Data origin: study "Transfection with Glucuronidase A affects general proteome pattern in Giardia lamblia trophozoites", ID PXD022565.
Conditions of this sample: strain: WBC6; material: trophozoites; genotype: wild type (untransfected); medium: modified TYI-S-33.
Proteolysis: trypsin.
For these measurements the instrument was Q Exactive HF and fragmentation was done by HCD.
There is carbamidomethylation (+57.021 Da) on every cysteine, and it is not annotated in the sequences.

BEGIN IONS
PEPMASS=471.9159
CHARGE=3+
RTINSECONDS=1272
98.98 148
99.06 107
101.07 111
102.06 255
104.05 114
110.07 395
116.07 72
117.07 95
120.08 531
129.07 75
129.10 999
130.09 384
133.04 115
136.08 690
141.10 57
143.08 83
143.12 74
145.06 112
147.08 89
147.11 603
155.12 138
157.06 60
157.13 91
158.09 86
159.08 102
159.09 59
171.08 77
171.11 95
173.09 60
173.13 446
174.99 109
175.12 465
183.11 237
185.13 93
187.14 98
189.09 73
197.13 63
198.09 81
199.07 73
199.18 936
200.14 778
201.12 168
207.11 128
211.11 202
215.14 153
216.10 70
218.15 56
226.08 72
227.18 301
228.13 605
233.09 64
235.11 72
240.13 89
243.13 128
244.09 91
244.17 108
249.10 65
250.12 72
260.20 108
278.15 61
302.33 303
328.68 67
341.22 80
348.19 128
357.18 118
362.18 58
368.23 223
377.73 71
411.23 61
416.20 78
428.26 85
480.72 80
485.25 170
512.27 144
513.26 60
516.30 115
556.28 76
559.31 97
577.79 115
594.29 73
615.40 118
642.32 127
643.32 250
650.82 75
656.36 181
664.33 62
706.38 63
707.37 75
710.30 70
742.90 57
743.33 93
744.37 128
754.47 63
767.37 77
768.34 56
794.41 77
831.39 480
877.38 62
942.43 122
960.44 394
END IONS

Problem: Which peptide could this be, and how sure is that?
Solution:
1. ILNLESTSAHNSK | 99%

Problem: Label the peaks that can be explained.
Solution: 102.06 imm E, 110.07 imm H, 129.10 y1-H2O, 130.09 y1-NH3, 147.11 y1, 199.18 a2, 227.18 b2, 341.22 b3, 348.19 y3, 357.18 NLE internal, 416.20 y8²⁺, 480.72 y9²⁺, 485.25 y4, 556.28 y5, 594.29 y11²⁺, 642.32 y12-NH3²⁺, 643.32 y6, 650.82 y12²⁺, 707.37 prec²⁺, 744.37 y7, 831.39 y8, 942.43 y9-H2O, 960.44 y9

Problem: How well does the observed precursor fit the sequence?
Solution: Using the theoretical m/z of 471.9159, one obtains an error of -0.1 ppm.

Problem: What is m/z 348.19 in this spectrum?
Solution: The ion y3 accounts for m/z 348.19: the last 3 residues (NSK), charge 1+.